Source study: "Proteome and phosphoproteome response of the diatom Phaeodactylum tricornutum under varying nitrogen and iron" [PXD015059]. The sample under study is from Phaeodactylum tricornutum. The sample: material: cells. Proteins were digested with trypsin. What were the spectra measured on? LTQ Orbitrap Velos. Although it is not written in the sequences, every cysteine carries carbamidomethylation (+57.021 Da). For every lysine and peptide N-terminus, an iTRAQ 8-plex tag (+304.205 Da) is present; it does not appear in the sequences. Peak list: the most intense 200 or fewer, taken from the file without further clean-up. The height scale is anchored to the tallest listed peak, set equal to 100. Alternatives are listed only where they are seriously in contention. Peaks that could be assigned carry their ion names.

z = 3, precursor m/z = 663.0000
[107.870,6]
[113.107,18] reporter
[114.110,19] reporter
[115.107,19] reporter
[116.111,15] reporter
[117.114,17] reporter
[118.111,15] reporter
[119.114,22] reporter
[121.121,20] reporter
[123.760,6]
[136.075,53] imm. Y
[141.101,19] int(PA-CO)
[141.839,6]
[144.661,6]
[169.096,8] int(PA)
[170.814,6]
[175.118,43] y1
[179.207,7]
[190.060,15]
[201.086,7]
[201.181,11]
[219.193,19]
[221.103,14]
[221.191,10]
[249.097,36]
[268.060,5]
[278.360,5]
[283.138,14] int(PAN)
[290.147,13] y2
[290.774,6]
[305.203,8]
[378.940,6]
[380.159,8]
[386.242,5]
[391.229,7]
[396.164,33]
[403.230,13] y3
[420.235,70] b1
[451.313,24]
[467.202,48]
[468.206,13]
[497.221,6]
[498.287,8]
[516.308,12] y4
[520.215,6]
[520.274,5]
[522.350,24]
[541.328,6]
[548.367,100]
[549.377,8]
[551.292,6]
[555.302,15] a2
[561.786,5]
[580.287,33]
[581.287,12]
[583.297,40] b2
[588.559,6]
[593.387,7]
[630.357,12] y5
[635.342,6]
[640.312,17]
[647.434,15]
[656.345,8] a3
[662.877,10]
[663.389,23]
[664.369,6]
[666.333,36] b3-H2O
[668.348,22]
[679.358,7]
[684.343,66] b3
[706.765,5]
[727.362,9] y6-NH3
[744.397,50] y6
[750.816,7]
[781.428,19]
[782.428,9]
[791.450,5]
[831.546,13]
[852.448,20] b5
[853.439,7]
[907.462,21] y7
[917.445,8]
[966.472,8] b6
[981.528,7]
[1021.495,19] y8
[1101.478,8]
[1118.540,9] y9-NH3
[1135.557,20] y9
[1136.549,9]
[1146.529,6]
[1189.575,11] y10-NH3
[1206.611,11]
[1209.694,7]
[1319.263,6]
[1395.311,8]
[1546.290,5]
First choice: DYTPANNYNNLLDR - 99%
Formula: C79[13C]7H131N24[15N]O29
Calculated mass: 1985.9750 Da
Mass error: +1.6 ppm
Matched intensity: 48%
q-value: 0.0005
Protein match: Photosystem I P700 chlorophyll a apoprotein A1 (psaA, A0T0L9)
Species: Phaeodactylum tricornutum
Observed mass: 1985.978 Da